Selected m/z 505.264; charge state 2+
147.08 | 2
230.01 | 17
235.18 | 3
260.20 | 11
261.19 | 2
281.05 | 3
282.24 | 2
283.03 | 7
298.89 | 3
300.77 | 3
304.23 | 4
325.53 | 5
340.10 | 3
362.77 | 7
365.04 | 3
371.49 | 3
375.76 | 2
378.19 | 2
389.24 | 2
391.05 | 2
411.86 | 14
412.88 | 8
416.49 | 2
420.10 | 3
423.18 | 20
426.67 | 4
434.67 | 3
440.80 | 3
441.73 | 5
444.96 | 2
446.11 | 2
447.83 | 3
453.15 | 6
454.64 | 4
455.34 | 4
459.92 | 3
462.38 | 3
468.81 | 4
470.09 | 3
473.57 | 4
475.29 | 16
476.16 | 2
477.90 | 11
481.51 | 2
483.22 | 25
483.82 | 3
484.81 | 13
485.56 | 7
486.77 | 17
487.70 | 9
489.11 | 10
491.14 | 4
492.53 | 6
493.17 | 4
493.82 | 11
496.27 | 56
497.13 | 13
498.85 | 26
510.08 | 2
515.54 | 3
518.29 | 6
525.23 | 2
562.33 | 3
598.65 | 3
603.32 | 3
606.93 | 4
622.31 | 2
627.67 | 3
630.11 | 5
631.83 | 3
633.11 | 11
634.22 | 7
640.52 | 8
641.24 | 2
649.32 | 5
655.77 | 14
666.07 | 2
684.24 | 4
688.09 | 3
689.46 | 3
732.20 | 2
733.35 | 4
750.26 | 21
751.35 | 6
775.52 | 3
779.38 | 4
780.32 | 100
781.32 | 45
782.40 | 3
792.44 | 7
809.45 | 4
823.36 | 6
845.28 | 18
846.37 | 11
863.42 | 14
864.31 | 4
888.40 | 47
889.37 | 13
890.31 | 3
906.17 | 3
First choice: TKFDEEIK
Chance of being right: 0.99
Close rivals: none
Modified residues: none | Formula: C45H72N10O16 | Explained intensity: 40% | Cleavages seen: 6 of 7 | Protein match: ATP synthase subunit d, mitochondrial (KP509_35G012400, A0A8T2QER5) | Taxon: Ceratopteris richardii | Order not shown by the fragments: T1-K2
Identified fragments: 147.08 (y1+) | 260.20 (y2+) | 389.24 (y3+) | 518.29 (y4+) | 633.11 (y5+) | 780.32 (y6+) | 230.01 (b2+) | 750.26 (b6+) | 863.42 (b7+) | 475.29 (b4-NH3+) | 603.32 (b5-H2O+) | 845.28 (b7-H2O+) | 496.27 (prec-H2O++) | 476.16 (b4-NH3+ M+1) | 751.35 (b6+ M+1) | 781.32 (y6+ M+1) | 864.31 (b7+ M+1)

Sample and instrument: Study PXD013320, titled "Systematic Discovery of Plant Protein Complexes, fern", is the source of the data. The sample was prepared from Ceratopteris richardii. Frozen fronds powdered, extracted in Tris/NaCl/NP40 buffer, fractionated by SEC (BioSep SEC-s4000), SP3 bead digestion with trypsin, C18 desalting, Orbitrap Fusion data-dependent CID, 75 min gradient. Sample details: run type: fraction series; material: frond extract; extract: native extract, size exclusion chromatography. Proteins were digested with trypsin. Acquisition instrument: Orbitrap Fusion. Fragments were measured at unit resolution, so match them within 0.5 m/z.